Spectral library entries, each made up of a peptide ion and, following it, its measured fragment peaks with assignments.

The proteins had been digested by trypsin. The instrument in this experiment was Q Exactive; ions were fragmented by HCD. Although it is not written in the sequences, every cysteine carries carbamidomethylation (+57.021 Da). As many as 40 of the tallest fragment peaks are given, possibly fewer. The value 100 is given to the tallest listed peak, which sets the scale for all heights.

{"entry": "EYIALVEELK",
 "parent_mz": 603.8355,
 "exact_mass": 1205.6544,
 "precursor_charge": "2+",
 "mass": [84.04, 84.08, 86.10, 102.06, 102.09, 104.05, 110.07, 120.08, 129.10, 130.09, 133.04, 136.08, 147.11, 157.10, 157.13, 159.09, 175.12, 185.13, 185.16, 213.16, 229.12, 247.11, 259.09, 260.20, 265.12, 275.10, 293.11, 358.16, 360.19, 371.23, 388.19, 389.24, 459.22, 471.25, 503.29, 518.28, 617.35, 730.43, 801.47, 914.56],
 "y": [6, 7, 100, 6, 3, 3, 23, 14, 11, 5, 12, 22, 10, 3, 7, 3, 6, 9, 3, 4, 7, 15, 5, 11, 46, 7, 18, 6, 7, 6, 15, 5, 5, 4, 6, 8, 10, 8, 12, 3],
 "assignment": ["imm E-H2O", "imm K-NH3", "imm L/I", "a1", "", "", "", "", "y1-H2O", "y1-NH3", "", "imm Y", "y1", "", "int IA-CO", "", "", "int IA", "int LV-CO", "int LV", "int VE", "", "int EE", "y2", "a2", "b2-H2O", "b2", "int VEE", "", "y3-H2O", "b3-H2O", "y3", "b4-H2O", "int LVEE", "", "y4", "y5", "y6", "y7", "y8"]}
P(correct): 99%

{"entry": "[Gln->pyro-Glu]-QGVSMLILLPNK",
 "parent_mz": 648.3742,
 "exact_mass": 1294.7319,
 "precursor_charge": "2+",
 "mass": [101.07, 102.06, 104.05, 104.11, 110.07, 120.08, 125.07, 129.10, 130.09, 136.08, 147.11, 169.10, 171.15, 173.13, 175.12, 184.07, 199.14, 199.18, 201.07, 201.12, 212.10, 227.18, 229.12, 240.13, 244.17, 261.16, 268.13, 327.17, 337.15, 340.20, 341.18, 355.16, 358.21, 392.19, 468.19, 471.29, 486.20, 584.38, 599.29, 697.46],
 "y": [10, 9, 10, 9, 12, 57, 12, 54, 8, 30, 17, 8, 16, 18, 8, 12, 13, 16, 7, 17, 25, 16, 10, 14, 9, 18, 8, 8, 46, 8, 11, 29, 100, 14, 33, 24, 17, 9, 15, 11],
 "assignment": ["imm Q", "", "imm M", "", "", "", "", "y1-H2O", "y1-NH3", "", "y1", "", "", "", "", "", "", "int LI-CO", "", "", "int PN", "int LI", "", "a3", "", "y2", "b3", "a4", "b4-H2O", "y3-H2O", "y3-NH3", "b4", "y3", "", "b5-H2O", "y4", "b5", "y5", "b6", "y6"]}
P(correct): 99%

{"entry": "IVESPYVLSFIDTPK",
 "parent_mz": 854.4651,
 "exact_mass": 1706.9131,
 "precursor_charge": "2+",
 "mass": [120.08, 129.10, 130.09, 136.08, 147.11, 157.10, 159.09, 169.13, 173.13, 185.09, 185.16, 199.07, 201.12, 213.16, 217.08, 226.12, 227.18, 229.12, 233.13, 244.17, 261.12, 296.12, 316.15, 342.20, 345.21, 348.16, 360.19, 442.23, 447.22, 460.24, 473.28, 560.31, 573.33, 689.36, 720.39, 807.42, 920.51, 1019.58, 1279.70, 1495.77],
 "y": [13, 14, 5, 12, 9, 5, 16, 5, 7, 7, 100, 10, 10, 62, 8, 8, 6, 11, 29, 23, 31, 6, 8, 13, 11, 8, 21, 5, 6, 6, 8, 5, 5, 4, 7, 14, 15, 9, 13, 5],
 "assignment": ["imm F", "y1-H2O", "y1-NH3", "imm Y", "y1", "int SP-CO", "", "", "int LS-CO", "int SP", "a2", "int ES-H2O", "int LS", "b2", "int ES", "", "", "int VE", "int PY-CO", "y2", "int PY", "", "int VES", "b3", "y3", "int SPY", "int PYV", "y4-H2O", "int SPYV", "y4", "int PYVL", "int PYVLS", "y5", "b6", "y6", "y7", "y8", "y9", "y11", "y13"]}
P(correct): 99%

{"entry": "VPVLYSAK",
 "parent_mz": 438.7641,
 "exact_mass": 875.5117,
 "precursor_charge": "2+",
 "mass": [70.07, 72.08, 84.08, 86.10, 91.98, 98.06, 104.05, 126.06, 129.10, 130.09, 136.08, 147.11, 159.09, 169.13, 170.06, 175.12, 185.16, 197.13, 213.16, 218.15, 249.16, 251.10, 277.15, 296.20, 304.13, 305.18, 308.15, 310.21, 346.18, 353.22, 376.22, 389.23, 445.28, 446.24, 468.25, 473.28, 581.33, 680.40, 777.45, 868.73],
 "y": [100, 93, 11, 7, 5, 2, 9, 1, 15, 7, 3, 17, 19, 79, 1, 1, 4, 42, 4, 8, 1, 1, 3, 2, 1, 14, 4, 9, 1, 1, 1, 45, 1, 9, 8, 1, 18, 7, 3, 1],
 "assignment": ["imm P", "imm V", "imm K-NH3", "imm L/I", "", "", "", "", "y1-H2O", "y1-NH3", "imm Y", "y1", "", "a2", "", "", "int VL-CO", "b2", "int VL", "y2", "int LY-CO", "int YS", "int LY", "b3", "", "y3", "", "int PVL", "", "", "int VLY", "y7^2", "", "", "y4", "int PVLY", "y5", "y6", "y7", ""]}
P(correct): 99%

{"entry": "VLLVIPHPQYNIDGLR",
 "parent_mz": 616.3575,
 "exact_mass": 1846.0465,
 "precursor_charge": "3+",
 "mass": [129.10, 133.04, 156.08, 162.10, 166.06, 175.12, 183.15, 185.16, 187.11, 195.09, 199.18, 207.12, 209.10, 213.10, 213.16, 215.10, 226.12, 227.18, 235.12, 239.11, 272.12, 281.22, 303.15, 326.18, 326.24, 345.22, 348.20, 356.17, 423.21, 431.24, 508.25, 538.28, 606.81, 655.34, 694.33, 711.88, 793.40, 850.44, 1075.55, 1309.66],
 "y": [3, 8, 42, 7, 29, 9, 4, 100, 13, 7, 7, 22, 4, 26, 64, 7, 6, 9, 77, 3, 10, 3, 4, 8, 9, 36, 6, 4, 3, 5, 6, 7, 5, 8, 4, 4, 6, 4, 32, 9],
 "assignment": ["", "", "", "", "", "y1", "", "a2", "", "", "int LL-CO", "int PH-CO", "", "", "b2", "", "int PQ", "int LL", "int PH", "", "", "", "", "", "b3", "y3", "int IPH", "", "", "", "", "y9^2", "y10^2", "y11^2", "", "y12^2", "", "y7", "y9", "y11"]}
P(correct): 99%